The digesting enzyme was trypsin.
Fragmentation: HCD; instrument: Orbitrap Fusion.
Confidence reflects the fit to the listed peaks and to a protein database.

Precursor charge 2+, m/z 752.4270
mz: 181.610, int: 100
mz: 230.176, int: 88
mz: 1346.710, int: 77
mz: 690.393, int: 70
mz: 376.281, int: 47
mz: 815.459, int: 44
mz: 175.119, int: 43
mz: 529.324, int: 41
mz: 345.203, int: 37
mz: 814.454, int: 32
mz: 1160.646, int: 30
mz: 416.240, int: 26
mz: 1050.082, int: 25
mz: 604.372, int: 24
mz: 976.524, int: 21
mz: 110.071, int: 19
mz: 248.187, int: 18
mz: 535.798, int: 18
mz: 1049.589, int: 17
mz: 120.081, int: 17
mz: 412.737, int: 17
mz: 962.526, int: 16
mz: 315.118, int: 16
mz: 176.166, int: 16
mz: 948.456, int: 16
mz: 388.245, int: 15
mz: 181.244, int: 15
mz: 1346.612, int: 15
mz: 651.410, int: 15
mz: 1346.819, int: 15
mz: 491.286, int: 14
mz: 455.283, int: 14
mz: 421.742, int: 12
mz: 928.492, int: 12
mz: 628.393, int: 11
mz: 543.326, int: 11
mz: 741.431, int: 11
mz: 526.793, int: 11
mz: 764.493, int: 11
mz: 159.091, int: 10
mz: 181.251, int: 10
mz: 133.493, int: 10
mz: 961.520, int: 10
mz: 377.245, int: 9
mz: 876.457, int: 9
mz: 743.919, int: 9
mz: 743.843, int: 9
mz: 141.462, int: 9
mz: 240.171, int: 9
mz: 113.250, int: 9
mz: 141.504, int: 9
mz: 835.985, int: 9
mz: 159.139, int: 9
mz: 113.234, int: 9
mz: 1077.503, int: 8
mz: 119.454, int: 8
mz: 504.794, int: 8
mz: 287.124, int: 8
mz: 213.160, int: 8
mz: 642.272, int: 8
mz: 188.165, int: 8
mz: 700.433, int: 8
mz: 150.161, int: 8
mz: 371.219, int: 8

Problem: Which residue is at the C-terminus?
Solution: Arginine, symbol R.

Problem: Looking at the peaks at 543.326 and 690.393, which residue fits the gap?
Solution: Gap 147.067: phenylalanine (F), residue mass 147.068.

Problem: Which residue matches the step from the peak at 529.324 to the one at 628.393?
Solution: Taking the difference yields 99.069, in agreement with valine (V), residue mass 99.068.

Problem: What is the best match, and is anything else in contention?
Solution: [+229.1629]-DALVADFPGLTR - 0.99

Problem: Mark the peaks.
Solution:
690.393 → y_6
175.119 → y_1
529.324 → b_3
345.203 → b_1
814.454 → b_6
416.240 → b_2
535.798 → y_10-H2O++
120.081 → Imm-F
388.245 → a_2
628.393 → b_4
543.326 → y_5
961.520 → b_7
876.457 → y_8
743.919 → precursor-NH3++

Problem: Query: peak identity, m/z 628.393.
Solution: The ion at m/z 628.393 is b_4, corresponding to the first 4 residues (DALV), charge 1+.

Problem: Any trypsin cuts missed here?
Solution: Missed cleavages: none.

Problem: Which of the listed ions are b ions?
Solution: b1, b2, b3, b4, b6 and b7.

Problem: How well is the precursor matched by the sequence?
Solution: Theoretical m/z 752.4221; mass error +6.6 ppm.